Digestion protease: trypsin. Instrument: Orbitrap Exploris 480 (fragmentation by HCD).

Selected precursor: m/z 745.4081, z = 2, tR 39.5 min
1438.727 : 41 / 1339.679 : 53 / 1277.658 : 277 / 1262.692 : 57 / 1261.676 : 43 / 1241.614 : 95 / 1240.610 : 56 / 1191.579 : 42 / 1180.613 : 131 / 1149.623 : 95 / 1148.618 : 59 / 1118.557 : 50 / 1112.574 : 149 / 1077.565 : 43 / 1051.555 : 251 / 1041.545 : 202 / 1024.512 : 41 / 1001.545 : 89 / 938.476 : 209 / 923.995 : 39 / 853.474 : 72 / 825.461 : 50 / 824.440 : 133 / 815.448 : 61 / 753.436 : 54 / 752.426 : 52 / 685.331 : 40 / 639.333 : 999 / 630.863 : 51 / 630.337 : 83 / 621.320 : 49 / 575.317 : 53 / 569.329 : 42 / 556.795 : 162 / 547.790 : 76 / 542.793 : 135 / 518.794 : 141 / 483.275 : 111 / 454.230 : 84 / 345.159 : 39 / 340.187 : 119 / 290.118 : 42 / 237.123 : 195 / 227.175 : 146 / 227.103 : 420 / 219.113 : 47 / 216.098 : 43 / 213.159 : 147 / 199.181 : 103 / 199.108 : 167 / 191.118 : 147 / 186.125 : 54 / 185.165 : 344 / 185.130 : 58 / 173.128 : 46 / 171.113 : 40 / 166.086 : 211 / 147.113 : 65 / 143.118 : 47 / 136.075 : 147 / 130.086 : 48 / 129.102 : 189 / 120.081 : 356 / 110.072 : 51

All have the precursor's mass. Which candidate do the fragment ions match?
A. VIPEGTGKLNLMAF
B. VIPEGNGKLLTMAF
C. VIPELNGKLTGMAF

Answer: C, VIPELNGKLTGMAF.

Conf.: 99%
Assigned peaks: 120.081 immonium F, 166.086 y1, 185.165 a2, 186.125 GK internal, 199.108 PE-CO internal, 213.159 b2, 219.113 y2-H2O, 227.103 PE internal, 237.123 y2, 290.118 TGM internal, 340.187 IPE internal, 454.230 PELN internal, 639.333 y12 2+, 824.440 y8, 938.476 y9, 1051.555 y10, 1180.613 y11, 1277.658 y12